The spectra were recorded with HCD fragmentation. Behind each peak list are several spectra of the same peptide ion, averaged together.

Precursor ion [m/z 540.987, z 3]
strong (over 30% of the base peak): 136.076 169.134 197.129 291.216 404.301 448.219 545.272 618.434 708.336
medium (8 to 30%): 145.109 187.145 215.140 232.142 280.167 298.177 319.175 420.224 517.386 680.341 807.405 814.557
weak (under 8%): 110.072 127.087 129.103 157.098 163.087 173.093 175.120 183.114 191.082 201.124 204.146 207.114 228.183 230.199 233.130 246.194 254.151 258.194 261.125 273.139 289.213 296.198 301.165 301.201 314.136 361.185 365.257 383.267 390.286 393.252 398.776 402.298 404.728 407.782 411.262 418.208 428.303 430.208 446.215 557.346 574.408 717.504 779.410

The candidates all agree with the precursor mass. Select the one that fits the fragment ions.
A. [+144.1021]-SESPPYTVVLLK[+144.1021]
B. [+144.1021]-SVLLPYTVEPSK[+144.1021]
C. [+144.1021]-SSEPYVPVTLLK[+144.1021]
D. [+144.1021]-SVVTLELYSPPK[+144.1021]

C
Matched b and y ion counts: 7 for A, 2 for B, 13 for C and 2 for D.

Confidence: confident
Fragment annotation: 136.076 = immonium Y, 145.109 = whole tag, 169.134 = internal VP-CO, 183.114 = internal VT-H2O, 187.145 = internal TL-CO, 197.129 = internal VP, 201.124 = internal VT, 204.146 = a1, 215.140 = internal TL, 232.142 = b1, 233.130 = internal PY-CO, 261.125 = internal PY, 280.167 = internal PVT-H2O, 291.216 = y1, 296.198 = internal VPV, 298.177 = internal PVT, 301.165 = b2-H2O, 314.136 = internal SEP, 319.175 = b2, 398.776 = y6-H2O^2+, 404.301 = y2, 407.782 = y6^2+, 411.262 = internal PVTL, 420.224 = a3, 430.208 = b3-H2O, 448.219 = b3, 517.386 = y3, 545.272 = b4, 618.434 = y4, 680.341 = a5, 708.336 = b5, 717.504 = y5, 779.410 = a6, 807.405 = b6, 814.557 = y6